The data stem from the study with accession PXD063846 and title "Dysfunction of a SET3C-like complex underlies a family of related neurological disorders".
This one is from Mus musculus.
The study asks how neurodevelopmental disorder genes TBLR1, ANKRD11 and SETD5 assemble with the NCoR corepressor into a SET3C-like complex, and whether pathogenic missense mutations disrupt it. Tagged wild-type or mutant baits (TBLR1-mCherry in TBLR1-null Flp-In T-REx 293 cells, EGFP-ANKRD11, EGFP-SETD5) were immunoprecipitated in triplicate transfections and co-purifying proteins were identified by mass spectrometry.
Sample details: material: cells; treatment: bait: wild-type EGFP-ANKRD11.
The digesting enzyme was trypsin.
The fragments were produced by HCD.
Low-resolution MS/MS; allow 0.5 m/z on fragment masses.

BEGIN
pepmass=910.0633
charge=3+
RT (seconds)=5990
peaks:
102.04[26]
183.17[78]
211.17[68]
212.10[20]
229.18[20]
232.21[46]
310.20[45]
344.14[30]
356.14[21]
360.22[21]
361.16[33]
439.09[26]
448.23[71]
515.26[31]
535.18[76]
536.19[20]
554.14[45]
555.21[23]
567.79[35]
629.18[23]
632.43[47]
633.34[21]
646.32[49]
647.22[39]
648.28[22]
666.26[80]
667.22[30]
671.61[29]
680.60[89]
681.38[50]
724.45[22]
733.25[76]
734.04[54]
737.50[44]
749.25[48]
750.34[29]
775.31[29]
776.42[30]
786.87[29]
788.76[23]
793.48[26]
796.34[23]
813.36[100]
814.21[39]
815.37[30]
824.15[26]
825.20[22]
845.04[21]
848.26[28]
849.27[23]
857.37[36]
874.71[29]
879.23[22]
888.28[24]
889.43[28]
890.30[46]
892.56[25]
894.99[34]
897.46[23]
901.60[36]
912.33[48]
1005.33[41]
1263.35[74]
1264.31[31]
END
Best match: RGTSLMEDDEEPIVEDVM(+15.99)MSSEGR 0.95
Calculated monoisotopic mass: 2727.1674 Da
Error: +0.3 ppm
Bond coverage: 17 of 23
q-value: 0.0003
Protein match: Cohesin subunit SA-2 (Stag2, O35638)
Protein positions: 1158-1181
Protein's organism: Mus musculus
Neutral mass: 2727.168 Da
Order not shown by the fragments: R1-L5, E15-D16, G23-R24
Assigned peaks:
232.21 y2
361.16 y3
448.23 y4
515.26 b5
535.18 y5
536.19 y5 13C
567.79 b10^2
629.18 b6-17
632.43 b11^2
646.32 b6
666.26 y6
667.22 y6 13C
680.60 b12^2
724.45 y13-18^2
733.25 y13^2
737.50 b13^2
775.31 b7
786.87 b14^2
796.34 y7-17
813.36 y7
814.21 y7 13C
890.30 b8
912.33 y8
1005.33 b9
1263.35 b11
1264.31 b11 13C